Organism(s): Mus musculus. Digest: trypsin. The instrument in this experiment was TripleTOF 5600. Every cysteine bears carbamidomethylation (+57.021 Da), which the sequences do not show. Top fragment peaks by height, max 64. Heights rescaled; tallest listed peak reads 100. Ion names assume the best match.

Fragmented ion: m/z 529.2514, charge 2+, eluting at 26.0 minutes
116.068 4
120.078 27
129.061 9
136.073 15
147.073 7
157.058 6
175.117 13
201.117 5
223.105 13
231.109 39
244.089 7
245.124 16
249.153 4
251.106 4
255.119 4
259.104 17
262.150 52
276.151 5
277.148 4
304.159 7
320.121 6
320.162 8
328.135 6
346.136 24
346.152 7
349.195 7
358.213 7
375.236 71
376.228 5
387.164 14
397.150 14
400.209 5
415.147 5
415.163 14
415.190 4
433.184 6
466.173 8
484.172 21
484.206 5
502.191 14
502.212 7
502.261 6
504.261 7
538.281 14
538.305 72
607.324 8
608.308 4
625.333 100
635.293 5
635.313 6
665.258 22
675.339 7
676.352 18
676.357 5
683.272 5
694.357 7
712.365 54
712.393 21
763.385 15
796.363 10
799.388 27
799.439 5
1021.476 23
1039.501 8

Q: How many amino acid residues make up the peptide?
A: 9 residues in total.

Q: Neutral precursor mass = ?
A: (m/z − 1.00728) × 2 = 1056.488 Da.

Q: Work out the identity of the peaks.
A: y(1) 175.12, y(2) 262.15, y(3) 375.24, y(4) 538.31, y(5) 625.33, y(6) 712.37, y(7) 799.39, b(2) 259.10, b(3) 346.14, b(6) 683.27, b(7) 796.36, y(2)-NH3 245.12, y(3)-NH3 358.21, y(5)-H2O 607.32, y(5)-NH3 608.31, y(5)-H2O^2 304.16, y(6)-H2O 694.36, b(3)-H2O 328.14, b(4)-H2O 415.16, b(5)-H2O 502.19, b(6)-H2O 665.26, a(2) 231.11, immonium F 120.08, immonium Y 136.07

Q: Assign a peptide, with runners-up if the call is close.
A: [Gln->pyro-Glu]-QFSSSYLSR
How sure: confident
Could also be: none

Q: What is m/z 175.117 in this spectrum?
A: The signal at m/z 175.117 corresponds to y(1), namely the last residue (R), charge 1+.

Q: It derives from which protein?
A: Keratin, type I cytoskeletal 9 (KRT9, P35527, Homo sapiens), residues 5 to 13.